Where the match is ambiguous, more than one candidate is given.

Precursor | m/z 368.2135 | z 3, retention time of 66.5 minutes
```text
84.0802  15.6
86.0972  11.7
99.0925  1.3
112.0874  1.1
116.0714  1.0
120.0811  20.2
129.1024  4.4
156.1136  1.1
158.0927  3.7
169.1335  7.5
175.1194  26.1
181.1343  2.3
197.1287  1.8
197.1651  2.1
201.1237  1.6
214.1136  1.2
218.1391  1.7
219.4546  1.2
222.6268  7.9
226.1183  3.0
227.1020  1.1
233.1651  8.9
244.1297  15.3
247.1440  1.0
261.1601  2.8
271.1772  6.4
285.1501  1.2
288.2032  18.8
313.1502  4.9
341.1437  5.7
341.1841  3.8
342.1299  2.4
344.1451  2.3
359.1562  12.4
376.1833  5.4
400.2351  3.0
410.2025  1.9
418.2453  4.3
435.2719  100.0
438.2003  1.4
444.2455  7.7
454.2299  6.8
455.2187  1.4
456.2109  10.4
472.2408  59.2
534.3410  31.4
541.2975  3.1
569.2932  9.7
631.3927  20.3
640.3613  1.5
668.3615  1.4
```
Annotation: 435.2719: y3, 472.2408: b4, 534.3410: y4, 175.1194: y1, 631.3927: y5, 120.0811: immonium F, 288.2032: y2, 84.0802: immonium K-NH3, 244.1297: b2, 359.1562: b3, 86.0972: immonium L/I, 569.2932: b5, 233.1651: internal FL-CO, 444.2455: a4, 169.1335: internal PV-CO, 454.2299: b4-H2O, 271.1772: y2-NH3, 341.1437: b3-H2O, 418.2453: y3-NH3, 158.0927: y1-NH3, 541.2975: a5, 226.1183: b2-H2O, 261.1601: internal FL, 342.1299: b3-NH3, 344.1451: internal DDI, 197.1287: internal PV, 218.1391: y3^2, 668.3615: b6, 455.2187: b4-NH3, 285.1501: b5^2, 112.0874: immonium R-NH3, 227.1020: b2-NH3, 247.1440: internal VF
Suggested sequence: KDDIPVFLR 0.99
PTMs: none | Elemental formula: C51H83N13O14 | Monoisotopic mass: 1101.6182 Da | Intensity explained: 88% | Bonds covered: 7 of 8 | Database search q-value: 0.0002 | Species: Homo sapiens

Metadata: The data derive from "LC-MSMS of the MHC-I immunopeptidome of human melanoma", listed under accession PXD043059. Taxonomy: Homo sapiens. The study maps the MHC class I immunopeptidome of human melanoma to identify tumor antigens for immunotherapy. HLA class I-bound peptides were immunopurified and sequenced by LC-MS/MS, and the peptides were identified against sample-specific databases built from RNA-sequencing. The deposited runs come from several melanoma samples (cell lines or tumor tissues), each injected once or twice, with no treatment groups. Conditions of this sample: extract: MHC class I immunoprecipitated peptides. The analysis was done without digesting the sample with a protease. Measurements were performed with orbitrap as the instrument.